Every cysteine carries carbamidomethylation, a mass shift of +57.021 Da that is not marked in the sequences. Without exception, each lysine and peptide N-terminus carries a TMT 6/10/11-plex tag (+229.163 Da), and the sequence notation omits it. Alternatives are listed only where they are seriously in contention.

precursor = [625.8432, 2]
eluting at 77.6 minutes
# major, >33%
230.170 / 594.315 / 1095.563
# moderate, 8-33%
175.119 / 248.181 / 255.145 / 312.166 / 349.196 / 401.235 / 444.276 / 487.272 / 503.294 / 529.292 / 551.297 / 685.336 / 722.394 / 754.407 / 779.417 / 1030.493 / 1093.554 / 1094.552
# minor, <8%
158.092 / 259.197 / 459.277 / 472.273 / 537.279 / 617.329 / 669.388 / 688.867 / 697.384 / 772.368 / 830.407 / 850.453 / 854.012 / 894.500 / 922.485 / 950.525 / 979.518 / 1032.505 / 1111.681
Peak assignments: 175.12 [y1], 722.39 [y8], 779.42 [y9], 850.45 [y10], 401.24 [b2], 472.27 [b3], 529.29 [b4], 697.38 [b6], 754.41 [b7], 922.49 [b9], 979.52 [b10], 158.09 [y1-NH3], 255.15 [y2-NH3], 312.17 [y3-NH3], 537.28 [y6-NH3], 259.20 [a1], 444.28 [a3], 669.39 [a6], 894.50 [a9], 617.33 [precursor-NH3^2+], 230.17 [cleaved tag]
Candidate: GNAGPAGPAGPR
Match probability: 99%
Modifications: only the fixed ones
Chemical formula: C50[13C]4H88N17[15N]O16
Calculated mass: 1249.6730 Da
Error: -0.9 ppm
Intensity explained: 44%
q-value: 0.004
Observed mass: 1249.672 Da
Termini: one end was not made by the enzyme

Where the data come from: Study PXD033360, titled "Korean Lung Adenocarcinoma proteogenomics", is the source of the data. The sample was sourced from Homo sapiens. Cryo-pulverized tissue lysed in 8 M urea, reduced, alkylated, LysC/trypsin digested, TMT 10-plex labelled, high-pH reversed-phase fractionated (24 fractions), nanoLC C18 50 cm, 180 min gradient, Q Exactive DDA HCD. Recorded for this sample: material: lung tissue; clinical group: never-smoker lung adenocarcinoma without EGFR or ALK alteration; extract: tryptic peptides, high-pH reversed-phase fraction, global proteome; fraction: 24. Protease for the digest: trypsin. Mass spectrometer: Q Exactive. Fragmentation method: HCD.